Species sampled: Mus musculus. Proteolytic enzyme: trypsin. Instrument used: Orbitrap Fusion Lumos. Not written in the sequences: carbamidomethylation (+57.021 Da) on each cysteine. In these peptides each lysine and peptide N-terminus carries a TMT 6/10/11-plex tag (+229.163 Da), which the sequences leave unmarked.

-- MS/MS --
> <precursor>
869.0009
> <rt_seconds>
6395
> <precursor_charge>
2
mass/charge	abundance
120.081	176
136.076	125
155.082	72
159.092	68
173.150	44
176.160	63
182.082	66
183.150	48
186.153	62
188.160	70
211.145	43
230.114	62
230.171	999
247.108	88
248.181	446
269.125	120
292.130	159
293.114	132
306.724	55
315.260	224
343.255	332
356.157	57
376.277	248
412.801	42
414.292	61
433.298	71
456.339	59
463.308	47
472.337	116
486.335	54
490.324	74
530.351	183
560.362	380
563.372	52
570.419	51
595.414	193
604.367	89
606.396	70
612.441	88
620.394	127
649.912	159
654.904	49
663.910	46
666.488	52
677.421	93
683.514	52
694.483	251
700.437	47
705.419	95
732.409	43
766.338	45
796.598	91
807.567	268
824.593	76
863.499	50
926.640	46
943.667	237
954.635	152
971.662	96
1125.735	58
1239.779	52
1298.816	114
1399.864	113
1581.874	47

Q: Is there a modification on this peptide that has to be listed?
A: No modifications to list.

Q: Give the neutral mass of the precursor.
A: 1735.987 Da, found by subtracting 1.00728 from the m/z and multiplying the difference by 2.

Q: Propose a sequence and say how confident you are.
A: IIRVLFPGNSTQY
Conf.: almost certain, 99%
Next best: -

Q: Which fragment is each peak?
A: 120.081 [imm. F], 136.076 [imm. Y], 182.082 [y1], 230.171 [tag ion], 269.125 [internal PGN], 292.130 [y2-H2O], 293.114 [y2-NH3], 315.260 [a1], 343.255 [b1], 356.157 [internal PGNS], 456.339 [b2], 486.335 [b6²⁺], 563.372 [b8²⁺], 595.414 [b3-NH3], 612.441 [b3], 620.394 [b9²⁺], 654.904 [b10-H2O²⁺], 663.910 [b10²⁺], 694.483 [b4-NH3], 766.338 [y7], 796.598 [a5], 807.567 [b5-NH3], 824.593 [b5], 943.667 [a6], 954.635 [b6-NH3], 971.662 [b6], 1125.735 [b8], 1239.779 [b9]

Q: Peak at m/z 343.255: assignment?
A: What appears at m/z 343.255 is b1, namely the first residue (I), charge 1+.

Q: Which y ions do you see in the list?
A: y1 and y7.

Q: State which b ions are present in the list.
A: b1, b2, b3, b5, b6, b8, b9 and b10.